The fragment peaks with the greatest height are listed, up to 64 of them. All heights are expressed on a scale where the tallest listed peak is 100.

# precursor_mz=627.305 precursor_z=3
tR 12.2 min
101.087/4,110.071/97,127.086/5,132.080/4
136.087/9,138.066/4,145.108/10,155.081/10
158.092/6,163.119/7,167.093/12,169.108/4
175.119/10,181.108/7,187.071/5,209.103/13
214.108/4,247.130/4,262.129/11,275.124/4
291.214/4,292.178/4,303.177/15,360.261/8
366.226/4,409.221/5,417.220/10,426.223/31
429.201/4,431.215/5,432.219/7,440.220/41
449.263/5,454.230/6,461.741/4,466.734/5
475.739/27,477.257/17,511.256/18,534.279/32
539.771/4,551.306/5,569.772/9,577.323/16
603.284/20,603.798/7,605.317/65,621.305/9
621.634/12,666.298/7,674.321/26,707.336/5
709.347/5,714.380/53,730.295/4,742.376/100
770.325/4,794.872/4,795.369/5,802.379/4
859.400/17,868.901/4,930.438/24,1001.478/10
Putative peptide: (itraq4)-FGQGAHHAAGQAGNEAGR - high
Modified residues: an iTRAQ 4-plex tag on the N-terminus | Matched intensity: 79% | Neutral mass: 1878.893 Da
Fragment matches: 175.119 -> y1; 303.177 -> y3; 432.219 -> y4; 603.284 -> y6; 674.321 -> y7; 802.379 -> y8; 859.400 -> y9; 930.438 -> y10; 1001.478 -> y11; 569.772 -> y12++; 794.872 -> y17++; 292.178 -> b1; 477.257 -> b3; 534.279 -> b4; 605.317 -> b5; 742.376 -> b6; 440.220 -> b7++; 475.739 -> b8++; 511.256 -> b9++; 539.771 -> b10++; 603.798 -> b11++; 158.092 -> y1-NH3; 431.215 -> b7-H2O++; 466.734 -> b8-H2O++; 449.263 -> a3; 577.323 -> a5; 714.380 -> a6; 621.305 -> p-H2O+++; 621.634 -> p-NH3+++; 181.108 -> internal AH-CO; 209.103 -> internal AH; 247.130 -> internal HH-CO; 275.124 -> internal HH; 110.071 -> immonium H; 145.108 -> intact tag; 795.369 -> y17++ isotope

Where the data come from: The sample was sourced from Homo sapiens. The protease here was trypsin. Note that the data were acquired on LTQ Orbitrap with HCD fragmentation.